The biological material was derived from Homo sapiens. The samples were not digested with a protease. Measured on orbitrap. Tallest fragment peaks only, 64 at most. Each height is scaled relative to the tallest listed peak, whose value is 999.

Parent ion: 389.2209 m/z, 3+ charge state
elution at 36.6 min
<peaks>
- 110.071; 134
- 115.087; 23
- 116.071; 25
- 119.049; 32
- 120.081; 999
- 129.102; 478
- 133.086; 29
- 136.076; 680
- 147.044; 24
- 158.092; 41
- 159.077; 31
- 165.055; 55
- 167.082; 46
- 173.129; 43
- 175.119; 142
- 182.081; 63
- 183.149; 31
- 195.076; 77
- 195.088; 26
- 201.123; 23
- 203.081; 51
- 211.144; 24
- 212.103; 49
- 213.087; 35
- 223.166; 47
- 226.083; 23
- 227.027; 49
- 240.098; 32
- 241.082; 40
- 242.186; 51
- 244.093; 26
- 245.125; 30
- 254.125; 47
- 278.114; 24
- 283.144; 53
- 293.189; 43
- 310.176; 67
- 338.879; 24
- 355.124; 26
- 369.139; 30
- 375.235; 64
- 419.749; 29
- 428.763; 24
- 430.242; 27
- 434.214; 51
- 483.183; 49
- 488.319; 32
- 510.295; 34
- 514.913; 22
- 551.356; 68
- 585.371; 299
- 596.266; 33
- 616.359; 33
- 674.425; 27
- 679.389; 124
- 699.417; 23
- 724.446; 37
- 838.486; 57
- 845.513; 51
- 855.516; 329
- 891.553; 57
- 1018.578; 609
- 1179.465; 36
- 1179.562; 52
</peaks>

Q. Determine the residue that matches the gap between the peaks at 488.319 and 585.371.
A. Measured gap 97.052 versus residue mass 97.053: a match to proline (P).

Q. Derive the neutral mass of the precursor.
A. It comes to 1164.641 Da, via (m/z − 1.00728) × 3.

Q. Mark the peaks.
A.
120.08	imm F
136.08	imm Y
1018.58	y8
855.52	y7
585.37	y5
175.12	y1
375.24	y3
838.49	y7-NH3
283.14	a2
434.21	internal YNR
293.19	y5²⁺
173.13	internal LS-CO
158.09	y1-NH3
724.45	y6-NH3
488.32	y4
183.15	internal PI-CO
245.13	y2-NH3
419.75	y7-NH3²⁺
211.14	internal PI
278.11	internal YN
201.12	internal LS

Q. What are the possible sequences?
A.
  FYNRPILSR (confidence 99%)

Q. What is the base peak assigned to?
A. That's imm F at m/z 120.081, in other words the immonium ion of phenylalanine.

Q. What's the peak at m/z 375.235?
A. For m/z 375.235, the assignment is y3: the last 3 residues (LSR), charge 1+.

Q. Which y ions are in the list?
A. y1, y3, y4, y5, y7 and y8.

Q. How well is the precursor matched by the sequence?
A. Computed m/z 389.2207, giving +0.4 ppm error.